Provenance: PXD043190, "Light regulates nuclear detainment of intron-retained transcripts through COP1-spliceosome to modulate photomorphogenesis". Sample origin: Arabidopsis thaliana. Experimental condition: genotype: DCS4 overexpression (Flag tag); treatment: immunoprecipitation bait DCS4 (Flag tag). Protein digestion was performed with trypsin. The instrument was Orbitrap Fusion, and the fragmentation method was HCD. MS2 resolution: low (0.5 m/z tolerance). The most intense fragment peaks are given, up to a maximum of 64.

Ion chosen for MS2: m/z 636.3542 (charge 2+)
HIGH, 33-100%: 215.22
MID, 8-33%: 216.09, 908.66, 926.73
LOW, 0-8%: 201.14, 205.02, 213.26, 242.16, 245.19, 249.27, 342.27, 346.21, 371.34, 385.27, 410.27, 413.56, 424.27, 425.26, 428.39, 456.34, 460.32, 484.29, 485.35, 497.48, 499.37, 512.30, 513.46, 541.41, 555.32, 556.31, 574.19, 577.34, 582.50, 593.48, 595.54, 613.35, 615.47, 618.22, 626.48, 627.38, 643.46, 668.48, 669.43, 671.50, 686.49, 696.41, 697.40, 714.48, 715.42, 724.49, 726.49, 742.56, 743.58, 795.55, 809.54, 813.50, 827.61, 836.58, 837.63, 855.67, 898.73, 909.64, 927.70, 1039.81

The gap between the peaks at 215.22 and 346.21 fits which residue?
The gap equals 130.99 and corresponds to methionine (M), which has a residue mass of 131.04.

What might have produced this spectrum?
LVTGLGGSGLAMPV
Certainty: very strong

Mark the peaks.
y2 215.22
y3 346.21
b2 213.26
b4 371.34
b5 484.29
b6 541.41
b9 742.56
b10 855.67
b11 926.73
b9-18 724.49
b10-18 837.63
b11-18 908.66
a5 456.34
b9+i 743.58
b11-18+i 909.64
b11+i 927.70

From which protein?
Probable ribose-5-phosphate isomerase 3, chloroplastic (RPI3, Q9S726), residues 168 to 181; it is shared, with other genes numbering 1.

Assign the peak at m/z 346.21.
m/z 346.21: y3, the last 3 residues (MPV), charge 1+.

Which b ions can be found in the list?
b2, b4, b5, b6, b9, b10 and b11.